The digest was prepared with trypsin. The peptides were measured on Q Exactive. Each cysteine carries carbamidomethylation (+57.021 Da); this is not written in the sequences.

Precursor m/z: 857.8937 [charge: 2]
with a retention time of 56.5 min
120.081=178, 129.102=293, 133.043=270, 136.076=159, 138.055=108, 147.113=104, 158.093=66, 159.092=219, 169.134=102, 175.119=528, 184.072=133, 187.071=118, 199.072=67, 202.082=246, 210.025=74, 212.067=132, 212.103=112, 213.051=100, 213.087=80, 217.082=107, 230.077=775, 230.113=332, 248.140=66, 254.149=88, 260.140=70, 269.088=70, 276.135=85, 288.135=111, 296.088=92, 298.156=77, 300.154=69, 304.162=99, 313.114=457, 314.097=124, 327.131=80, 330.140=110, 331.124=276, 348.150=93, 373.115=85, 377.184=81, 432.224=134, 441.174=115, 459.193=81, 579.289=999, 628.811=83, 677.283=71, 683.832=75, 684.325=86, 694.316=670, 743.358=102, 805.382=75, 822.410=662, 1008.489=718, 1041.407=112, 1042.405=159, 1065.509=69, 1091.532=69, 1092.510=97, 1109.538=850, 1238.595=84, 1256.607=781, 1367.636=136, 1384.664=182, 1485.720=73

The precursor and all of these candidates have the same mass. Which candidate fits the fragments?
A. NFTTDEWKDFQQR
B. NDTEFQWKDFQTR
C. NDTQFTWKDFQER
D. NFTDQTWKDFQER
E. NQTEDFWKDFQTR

Selected: C, NDTQFTWKDFQER. Matched b and y ion counts: 1 for A, 6 for B, 15 for C, 8 for D and 1 for E.

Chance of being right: 0.99
Interpreted peaks: 120.081 = imm(F) | 158.093 = y1-NH3 | 159.092 = imm(W) | 175.119 = y1 | 199.072 = internal DT-H2O | 202.082 = a2 | 212.067 = b2-H2O | 212.103 = internal TQ-H2O | 213.051 = b2-NH3 | 217.082 = internal DT | 230.077 = b2 | 230.113 = internal TQ | 248.140 = internal QF-CO | 260.140 = internal TW-CO | 276.135 = internal QF | 288.135 = internal TW | 304.162 = y2 | 313.114 = b3-H2O | 314.097 = b3-NH3 | 331.124 = b3 | 377.184 = internal TQF | 432.224 = y3 | 441.174 = b4-H2O | 579.289 = y4 | 628.811 = y9^2 | 677.283 = y5-NH3 | 683.832 = y10-H2O^2 | 684.325 = y10-NH3^2 | 694.316 = y5 | 743.358 = y11^2 | 805.382 = y6-NH3 | 822.410 = y6 | 1008.489 = y7 | 1091.532 = y8-H2O | 1092.510 = y8-NH3 | 1109.538 = y8 | 1238.595 = y9-H2O | 1256.607 = y9 | 1367.636 = y10-NH3 | 1384.664 = y10 | 1485.720 = y11